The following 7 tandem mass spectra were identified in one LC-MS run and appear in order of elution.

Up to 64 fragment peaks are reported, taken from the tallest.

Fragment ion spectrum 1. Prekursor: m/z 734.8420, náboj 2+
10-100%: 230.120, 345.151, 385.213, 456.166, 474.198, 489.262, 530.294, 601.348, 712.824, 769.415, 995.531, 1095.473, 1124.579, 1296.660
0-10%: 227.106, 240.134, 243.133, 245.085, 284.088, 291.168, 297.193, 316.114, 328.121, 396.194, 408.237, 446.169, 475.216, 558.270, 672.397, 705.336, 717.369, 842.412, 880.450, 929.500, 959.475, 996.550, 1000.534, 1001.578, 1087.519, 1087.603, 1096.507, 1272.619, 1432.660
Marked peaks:
291.168: y3 +GSK
530.294: y6 +PAA
769.415: y9 +PAA
385.213: y9^2+
995.531: y11 +PE
1124.579: y12 +E
880.450: y10-H2O
489.262: y11-H2O^2+
456.166: b5-H2O
240.134: internal PAA
Possible sequences:
* TAGDEPEPAAPAAGSK (highly likely)
Mods: none; Theoretical neutral mass: 1467.6842 Da; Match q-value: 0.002; Taxon: Oncorhynchus mykiss; Order not fixed by the main ion series: T1-D4, P6-E7, P8-A10, P11-A13, G14-K16

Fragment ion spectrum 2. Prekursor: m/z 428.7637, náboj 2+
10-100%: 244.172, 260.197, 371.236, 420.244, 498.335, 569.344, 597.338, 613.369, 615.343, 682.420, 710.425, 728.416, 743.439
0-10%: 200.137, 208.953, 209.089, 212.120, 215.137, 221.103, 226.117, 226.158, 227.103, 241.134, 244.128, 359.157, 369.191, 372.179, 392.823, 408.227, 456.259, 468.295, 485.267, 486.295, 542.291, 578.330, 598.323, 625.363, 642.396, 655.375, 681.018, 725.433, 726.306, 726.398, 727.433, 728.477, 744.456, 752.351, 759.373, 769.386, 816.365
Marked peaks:
260.197: y2 +LK
486.295: y4 +PE
642.396: y5 +R
743.439: y6 +T
215.137: b2 +IT
371.236: b3 +R
468.295: b4 +P
597.338: b5 +E
710.425: b6 +L
625.363: y5-NH3
725.433: y6-H2O
569.344: a5
227.103: internal PE
Possible sequences:
* ITRPELK (almost certain)
Mods: none; Theoretical neutral mass: 855.5178 Da; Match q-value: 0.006; Order not fixed by the main ion series: none

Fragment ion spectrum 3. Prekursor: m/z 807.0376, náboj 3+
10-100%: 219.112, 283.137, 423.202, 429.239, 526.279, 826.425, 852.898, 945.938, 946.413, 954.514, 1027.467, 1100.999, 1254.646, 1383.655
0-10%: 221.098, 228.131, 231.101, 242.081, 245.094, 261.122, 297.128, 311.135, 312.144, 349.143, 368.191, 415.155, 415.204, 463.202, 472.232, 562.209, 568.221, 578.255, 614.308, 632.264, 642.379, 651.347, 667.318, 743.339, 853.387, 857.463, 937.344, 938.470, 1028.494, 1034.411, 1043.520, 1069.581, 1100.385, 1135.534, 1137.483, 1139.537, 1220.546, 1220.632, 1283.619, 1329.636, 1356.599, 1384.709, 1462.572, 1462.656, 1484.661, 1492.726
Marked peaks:
429.239: y4
642.379: y6 +GR
857.463: y8 +SQ
954.514: y9 +P
1383.655: y13
852.898: y16^2+ +GYT
945.938: y18^2+ +GE
1027.467: y19^2+ +Y
1100.999: y20^2+ +F
219.112: b2 +FA
Possible sequences:
* FAFYGEGYTEGQDPSQGRPNAK (highly likely)
Mods: none; Theoretical neutral mass: 2418.0877 Da; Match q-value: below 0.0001; Order not fixed by the main ion series: F1-A2, G5-E6, G7-T9, E10-D13, S15-Q16, G17-R18, P19-K22

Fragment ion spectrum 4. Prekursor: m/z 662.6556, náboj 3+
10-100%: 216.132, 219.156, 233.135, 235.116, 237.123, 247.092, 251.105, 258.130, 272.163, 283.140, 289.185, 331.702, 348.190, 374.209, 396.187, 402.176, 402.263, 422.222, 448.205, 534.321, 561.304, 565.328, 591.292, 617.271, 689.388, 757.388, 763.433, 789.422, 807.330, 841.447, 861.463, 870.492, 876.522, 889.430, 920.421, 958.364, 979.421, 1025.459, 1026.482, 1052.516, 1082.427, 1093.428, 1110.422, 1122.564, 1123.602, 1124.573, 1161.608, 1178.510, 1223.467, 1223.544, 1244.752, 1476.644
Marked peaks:
289.185: y3 +AAK
402.263: y4 +L
565.328: y5 +Y
331.702: y6^2+ +P
763.433: y7 +T
876.522: y8 +L
1122.564: y10 +DM
807.330: b7
1110.422: b10 +GDM
920.421: b17^2+
272.163: y3-NH3
1161.608: y11-H2O
1082.427: a10
348.190: internal YLA
402.176: internal THY
Possible sequences:
* GSFNTHYGDMLTPYLAAK (highly likely)
Mods: none; Theoretical neutral mass: 1984.9353 Da; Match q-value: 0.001; Order not fixed by the main ion series: G1-Y7, D9-M10

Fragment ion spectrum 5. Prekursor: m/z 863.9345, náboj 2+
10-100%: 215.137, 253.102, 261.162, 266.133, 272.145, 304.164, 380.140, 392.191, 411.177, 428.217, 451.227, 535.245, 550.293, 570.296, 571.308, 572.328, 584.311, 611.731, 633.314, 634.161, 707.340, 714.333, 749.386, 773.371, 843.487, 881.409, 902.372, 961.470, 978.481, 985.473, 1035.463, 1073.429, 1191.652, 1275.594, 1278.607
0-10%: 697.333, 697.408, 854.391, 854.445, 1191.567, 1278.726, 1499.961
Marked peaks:
304.164: y2 +ER
633.314: y5 +LSE
978.481: y8 +PFT
1191.567: y10 +NV
1278.607: y11 +S
215.137: b2 +TL
749.386: b7
961.470: y8-NH3
Possible sequences:
* TLSFSNVPFTLSEER (highly likely)
Mods: none; Theoretical neutral mass: 1725.8574 Da; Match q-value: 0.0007; Order not fixed by the main ion series: T1-L2, S3-F4, N6-V7, P8-T10, L11-E13, E14-R15

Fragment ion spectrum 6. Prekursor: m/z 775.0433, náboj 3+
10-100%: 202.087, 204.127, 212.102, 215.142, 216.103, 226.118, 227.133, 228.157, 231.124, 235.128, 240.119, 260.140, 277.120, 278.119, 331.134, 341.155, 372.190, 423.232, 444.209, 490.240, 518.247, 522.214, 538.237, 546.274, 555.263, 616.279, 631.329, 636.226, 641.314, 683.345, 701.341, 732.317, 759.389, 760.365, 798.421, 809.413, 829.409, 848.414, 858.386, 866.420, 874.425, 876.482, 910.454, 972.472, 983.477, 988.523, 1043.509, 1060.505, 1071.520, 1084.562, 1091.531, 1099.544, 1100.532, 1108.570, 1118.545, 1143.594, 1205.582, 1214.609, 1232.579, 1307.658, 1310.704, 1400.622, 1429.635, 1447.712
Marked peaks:
423.232: y3 +KEF
809.413: y7
866.420: y8 +G
1091.531: y10 +PQ
546.274: y10^2+
1205.582: y11 +N
1447.712: y13 +LE
1118.545: b9
1232.579: b10 +N
277.120: y2-H2O
260.140: y4-NH3^2+
848.414: y8-H2O
341.155: b3-H2O
1100.532: b9-H2O
Possible sequences:
* ATWPPHWLENPQGGDTLKEF (highly likely)
Mods: none; Theoretical neutral mass: 2322.1069 Da; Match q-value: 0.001; Order not fixed by the main ion series: A1-W7, L8-E9, P11-Q12, G14-L17, K18-F20

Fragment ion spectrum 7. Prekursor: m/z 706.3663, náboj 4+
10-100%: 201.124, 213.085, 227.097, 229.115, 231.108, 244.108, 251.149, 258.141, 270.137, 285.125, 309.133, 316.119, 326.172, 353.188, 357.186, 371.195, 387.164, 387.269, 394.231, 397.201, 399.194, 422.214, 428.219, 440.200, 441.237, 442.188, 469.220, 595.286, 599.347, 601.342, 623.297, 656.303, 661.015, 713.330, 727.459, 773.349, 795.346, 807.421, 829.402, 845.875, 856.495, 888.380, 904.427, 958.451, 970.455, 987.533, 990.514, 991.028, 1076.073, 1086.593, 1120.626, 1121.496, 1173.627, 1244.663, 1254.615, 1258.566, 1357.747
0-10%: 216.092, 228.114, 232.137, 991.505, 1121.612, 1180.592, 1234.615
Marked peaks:
387.269: y3 +LVR
599.347: y5 +PD
856.495: y7 +EK
987.533: y8 +M
1086.593: y9 +V
1173.627: y10 +S
1244.663: y11 +A
1357.747: y12 +L
990.514: y19^2+
285.125: b3-H2O
399.194: b4-NH3
656.303: b6-NH3
713.330: b7-NH3
201.124: internal SL
213.085: internal PD
244.108: internal WG
251.149: internal HL
326.172: internal PDL
422.214: internal LGNH
Possible sequences:
* QSSLAWGLGGSLGNHLASVMEKPDLVR (highly likely)
Mods: none; Theoretical neutral mass: 2821.4545 Da; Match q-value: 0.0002; Taxon: Oncorhynchus mykiss; Order not fixed by the main ion series: Q1-L8, G9-H15, E21-K22, P23-D24, L25-R27

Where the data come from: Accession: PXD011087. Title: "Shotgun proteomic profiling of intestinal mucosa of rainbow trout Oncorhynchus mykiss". The biological source of the sample is Oncorhynchus mykiss. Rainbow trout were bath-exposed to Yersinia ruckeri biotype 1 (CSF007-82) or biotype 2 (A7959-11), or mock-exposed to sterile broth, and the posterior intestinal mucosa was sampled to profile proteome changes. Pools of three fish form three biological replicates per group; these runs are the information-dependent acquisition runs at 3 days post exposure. Posterior intestinal mucosa scraped, pooled from 3 fish, lysed in urea/thiourea/CHAPS buffer, FASP digestion with trypsin/Lys-C, iRT peptides spiked; microflow C18 LC on TripleTOF 5600+, information-dependent acquisition (Top-40) for library, SWATH for quantification. Experimental condition: material: posterior intestinal mucosa; treatment: Yersinia ruckeri biotype 1 (CSF007-82) bath exposure; time: 3 days post exposure; extract: FASP tryptic digest. enzyme=trypsin. The experiment used TripleTOF 5600 as its mass spectrometer.